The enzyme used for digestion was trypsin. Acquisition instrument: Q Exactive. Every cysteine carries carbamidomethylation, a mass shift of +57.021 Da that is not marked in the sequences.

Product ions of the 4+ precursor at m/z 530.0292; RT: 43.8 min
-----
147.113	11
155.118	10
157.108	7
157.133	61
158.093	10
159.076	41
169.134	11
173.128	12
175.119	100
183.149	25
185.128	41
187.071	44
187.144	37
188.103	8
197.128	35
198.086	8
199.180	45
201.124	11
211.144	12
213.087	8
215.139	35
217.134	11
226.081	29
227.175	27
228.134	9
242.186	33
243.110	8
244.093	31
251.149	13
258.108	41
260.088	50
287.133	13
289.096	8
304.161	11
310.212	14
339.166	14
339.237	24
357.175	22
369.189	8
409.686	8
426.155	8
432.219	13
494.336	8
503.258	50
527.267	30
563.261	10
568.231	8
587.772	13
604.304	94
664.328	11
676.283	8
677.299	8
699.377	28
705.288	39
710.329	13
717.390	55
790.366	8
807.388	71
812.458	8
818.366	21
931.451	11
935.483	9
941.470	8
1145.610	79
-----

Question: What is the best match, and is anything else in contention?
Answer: CQHAAHIINELILTAQER
Confidence: firm

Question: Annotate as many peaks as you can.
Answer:
175.119 → y1
304.161 → y2
432.219 → y3
503.258 → y4
604.304 → y5
717.390 → y6
289.096 → b2
426.155 → b3
568.231 → b5
705.288 → b6
818.366 → b7
409.686 → b7++
931.451 → b8
587.772 → b10++
157.108 → y1-H2O
158.093 → y1-NH3
287.133 → y2-NH3
699.377 → y6-H2O
812.458 → y7-H2O
339.166 → internal INE-H2O
357.175 → internal INE

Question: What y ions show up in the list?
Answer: y1, y2, y3, y4, y5 and y6.